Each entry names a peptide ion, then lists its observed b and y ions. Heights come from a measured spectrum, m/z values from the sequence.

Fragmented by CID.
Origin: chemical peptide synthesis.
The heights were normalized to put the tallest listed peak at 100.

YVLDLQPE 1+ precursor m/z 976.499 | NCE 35
373.172:2 "y(3)"
376.223:1 "b(3)"
491.250:12 "b(4)"
601.283:7 "y(5)"
604.334:15 "b(5)"
714.367:12 "y(6)"
732.393:100 "b(6)"
829.445:3 "b(7)"

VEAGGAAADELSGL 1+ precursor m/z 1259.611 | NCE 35
485.235:3 "b(6)"
556.273:8 "b(7)"
627.310:18 "b(8)"
633.309:2 "y(6)"
704.346:11 "y(7)"
742.337:29 "b(9)"
775.383:18 "y(8)"
846.420:7 "y(9)"
871.379:45 "b(10)"
903.442:11 "y(10)"
960.463:27 "y(11)"
984.463:100 "b(11)"
1031.500:56 "y(12)"
1071.495:59 "b(12)"
1128.517:51 "b(13)"
1160.543:2 "y(13)"

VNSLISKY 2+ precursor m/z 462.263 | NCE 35
182.081:64 "y(1)"
214.119:17 "b(2)"
301.151:4 "b(3)"
310.176:100 "y(2)"
312.192:2 "y(5) 2+"
355.708:23 "y(6) 2+"
371.727:21 "b(7) 2+"
397.208:28 "y(3)"
412.729:9 "y(7) 2+"
414.235:6 "b(4)"
510.292:30 "y(4)"
527.319:13 "b(5)"
614.351:6 "b(6)"
623.376:9 "y(5)"
710.408:49 "y(6)"
742.446:51 "b(7)"
824.451:6 "y(7)"

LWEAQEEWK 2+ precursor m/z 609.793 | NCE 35
300.171:36 "b(2)"
333.192:6 "y(2)"
429.213:12 "b(3)"
462.235:4 "y(3)"
500.250:5 "b(4)"
553.251:12 "y(8) 2+"
591.277:10 "y(4)"
628.309:3 "b(5)"
719.336:10 "y(5)"
757.352:3 "b(6)"
790.373:34 "y(6)"
886.394:6 "b(7)"
919.416:100 "y(7)"
1072.473:8 "b(8)"
1105.495:3 "y(8)"

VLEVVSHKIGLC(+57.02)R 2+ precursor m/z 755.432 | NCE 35
213.160:2 "b(2)"
335.150:6 "y(2)"
342.202:20 "b(3)"
441.271:17 "b(4)"
442.250:8 "y(7) 2+"
448.234:4 "y(3)"
485.766:8 "y(8) 2+"
505.255:46 "y(4)"
535.300:11 "y(9) 2+"
540.339:4 "b(5)"
584.835:37 "y(10) 2+"
618.339:52 "y(5)"
627.371:4 "b(6)"
649.356:48 "y(11) 2+"
668.376:1 "b(12) 2+"
705.898:17 "y(12) 2+"
746.434:100 "y(6)"
764.430:6 "b(7)"
883.493:43 "y(7)"
892.525:32 "b(8)"
970.525:87 "y(8)"
1005.609:15 "b(9)"
1062.631:4 "b(10)"
1069.594:41 "y(9)"
1168.662:10 "y(10)"
1175.715:5 "b(11)"
1297.704:7 "y(11)"
1335.745:6 "b(12)"

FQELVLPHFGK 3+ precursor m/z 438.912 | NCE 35
204.134:1 "y(2)"
244.634:4 "y(4) 2+"
276.134:55 "b(2)"
293.161:38 "y(5) 2+"
349.703:20 "y(6) 2+"
351.203:8 "y(3)"
399.237:8 "y(7) 2+"
405.177:11 "b(3)"
455.779:28 "y(8) 2+"
482.766:1 "b(8) 2+"
488.262:7 "y(4)"
518.261:7 "b(4)"
520.300:74 "y(9) 2+"
584.811:15 "b(10) 2+"
585.314:100 "y(5)"
617.329:30 "b(5)"
698.398:23 "y(6)"
730.413:4 "b(6)"
797.467:11 "y(7)"

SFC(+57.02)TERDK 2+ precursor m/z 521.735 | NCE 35
235.108:15 "b(2)"
262.140:8 "y(2)"
391.169:8 "b(6) 2+"
395.138:21 "b(3)"
404.685:100 "y(6) 2+"
418.241:31 "y(3)"
448.682:15 "b(7) 2+"
478.219:44 "y(7) 2+"
496.186:13 "b(4)"
547.283:18 "y(4)"
625.229:5 "b(5)"
648.331:62 "y(5)"
781.330:13 "b(6)"
808.362:85 "y(6)"
896.357:38 "b(7)"

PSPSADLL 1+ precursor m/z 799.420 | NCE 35
369.177:2 "b(4)"
440.214:6 "b(5)"
555.241:26 "b(6)"
615.335:100 "y(6)"
668.325:38 "b(7)"
702.367:5 "y(7)"

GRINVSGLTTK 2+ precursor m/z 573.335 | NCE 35
214.130:9 "b(2)"
248.160:42 "y(2)"
314.182:4 "b(6) 2+"
327.214:4 "b(3)"
342.693:4 "b(7) 2+"
349.208:44 "y(3)"
399.235:4 "b(8) 2+"
441.257:19 "b(4)"
449.759:14 "b(9) 2+"
462.292:7 "y(4)"
500.283:2 "b(10) 2+"
519.314:18 "y(5)"
540.325:28 "b(5)"
544.825:9 "y(10) 2+"
606.346:35 "y(6)"
627.357:19 "b(6)"
684.379:28 "b(7)"
705.414:9 "y(7)"
797.463:100 "b(8)"
819.457:12 "y(8)"
898.510:93 "b(9)"
932.541:23 "y(9)"
999.558:65 "b(10)"

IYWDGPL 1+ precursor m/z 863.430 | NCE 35
277.155:14 "b(2)"
286.176:15 "y(3)"
401.203:14 "y(4)"
463.234:16 "b(3)"
578.261:90 "b(4)"
587.282:100 "y(5)"
635.282:70 "b(5)"
732.335:17 "b(6)"
750.346:9 "y(6)"

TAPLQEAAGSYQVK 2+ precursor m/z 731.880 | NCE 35
246.181:2 "y(2)"
374.240:4 "y(3)"
383.229:2 "b(4)"
511.287:4 "b(5)"
537.303:13 "y(4)"
540.770:2 "y(10) 2+"
624.335:13 "y(5)"
645.838:100 "y(12) 2+"
681.357:54 "y(6)"
711.367:7 "b(7)"
752.394:30 "y(7)"
782.404:11 "b(8)"
823.431:24 "y(8)"
839.426:4 "b(9)"
926.458:4 "b(10)"
952.473:26 "y(9)"
1080.532:17 "y(10)"
1089.521:2 "b(11)"
1193.616:4 "y(11)"
1217.580:4 "b(12)"
1290.669:7 "y(12)"
1316.648:9 "b(13)"

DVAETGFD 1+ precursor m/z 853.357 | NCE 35
281.113:2 "y(2)"
415.182:2 "b(4)"
439.182:19 "y(4)"
516.230:14 "b(5)"
568.225:11 "y(5)"
573.251:26 "b(6)"
639.262:21 "y(6)"
720.320:100 "b(7)"
738.330:2 "y(7)"